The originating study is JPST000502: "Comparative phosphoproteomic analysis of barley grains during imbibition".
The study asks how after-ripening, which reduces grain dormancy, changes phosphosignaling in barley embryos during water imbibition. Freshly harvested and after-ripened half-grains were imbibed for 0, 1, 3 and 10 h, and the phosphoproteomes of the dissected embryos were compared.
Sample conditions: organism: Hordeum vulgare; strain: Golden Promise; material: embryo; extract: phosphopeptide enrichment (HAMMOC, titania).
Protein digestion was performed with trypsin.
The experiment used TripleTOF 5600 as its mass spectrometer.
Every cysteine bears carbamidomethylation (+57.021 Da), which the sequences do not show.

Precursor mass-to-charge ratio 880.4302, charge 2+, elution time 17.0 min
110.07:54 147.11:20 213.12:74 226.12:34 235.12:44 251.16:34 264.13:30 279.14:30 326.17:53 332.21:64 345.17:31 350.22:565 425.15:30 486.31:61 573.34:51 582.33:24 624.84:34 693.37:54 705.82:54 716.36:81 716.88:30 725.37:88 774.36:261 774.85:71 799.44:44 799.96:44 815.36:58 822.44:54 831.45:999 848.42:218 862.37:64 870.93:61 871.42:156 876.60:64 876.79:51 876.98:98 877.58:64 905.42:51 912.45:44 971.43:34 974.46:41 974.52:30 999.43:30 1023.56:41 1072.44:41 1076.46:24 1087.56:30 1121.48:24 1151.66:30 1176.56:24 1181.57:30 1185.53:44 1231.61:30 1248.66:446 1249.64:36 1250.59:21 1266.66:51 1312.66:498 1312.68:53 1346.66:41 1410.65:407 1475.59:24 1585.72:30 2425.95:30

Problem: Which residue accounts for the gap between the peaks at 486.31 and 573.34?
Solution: The residue mass of serine (S) is 87.03, which matches the gap of 87.03.

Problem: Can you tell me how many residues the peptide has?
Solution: Number of residues: 15.

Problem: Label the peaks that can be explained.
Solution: 486.31 = y4, 573.34 = y5 +S, 848.42 = y7 +QM(ox), 1072.44 = y9 +S(ph)G, 1185.53 = y10 +L, 1410.65 = y12 +PQ, 705.82 = y12++, 774.36 = y13++ +H, 350.22 = b3 +VLH, 912.45 = b8, 1585.72 = b14, 974.46 = y9-H3PO4, 1087.56 = y10-H3PO4, 1312.66 = y12-H3PO4, 725.37 = y13-H3PO4++, 332.21 = b3-H2O, 831.45 = prec-H3PO4++, 871.42 = prec-H2O++, 226.12 = int PQ, 235.12 = int HP, 110.07 = H immonium

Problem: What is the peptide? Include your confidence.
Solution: VLHPQLS(ph)GQM(ox)SPLTR (confidence 0.95)

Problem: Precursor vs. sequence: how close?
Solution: Calculation gives m/z 880.4317, hence an error of -1.7 ppm.

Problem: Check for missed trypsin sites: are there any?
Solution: No site was missed.